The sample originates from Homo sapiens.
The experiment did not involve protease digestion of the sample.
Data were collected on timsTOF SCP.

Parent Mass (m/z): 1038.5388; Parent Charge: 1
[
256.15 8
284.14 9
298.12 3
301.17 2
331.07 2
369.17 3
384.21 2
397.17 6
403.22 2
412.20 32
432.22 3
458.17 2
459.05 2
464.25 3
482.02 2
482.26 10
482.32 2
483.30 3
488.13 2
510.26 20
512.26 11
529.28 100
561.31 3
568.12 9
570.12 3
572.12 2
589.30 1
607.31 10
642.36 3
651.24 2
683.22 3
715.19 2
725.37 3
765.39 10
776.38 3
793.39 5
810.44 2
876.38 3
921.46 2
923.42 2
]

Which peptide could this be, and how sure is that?
[-17.0265]-QLGDLPWQV
Posterior probability: 99%
Runners-up: -

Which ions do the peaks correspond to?
- int PW, 284.14
- a4, 369.17
- b4, 397.17
- int PWQ, 412.20
- y3, 432.22
- a5, 482.26
- b5, 510.26
- y4-NH3, 512.26
- y4, 529.28
- b6-H2O, 589.30
- b6, 607.31
- y5, 642.36
- a7, 765.39
- b7-NH3, 776.38
- b7, 793.39
- b8, 921.46

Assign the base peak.
The signal at m/z 529.28 is annotated y4: the last 4 residues (PWQV), charge 1+.

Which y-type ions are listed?
y3, y4 and y5.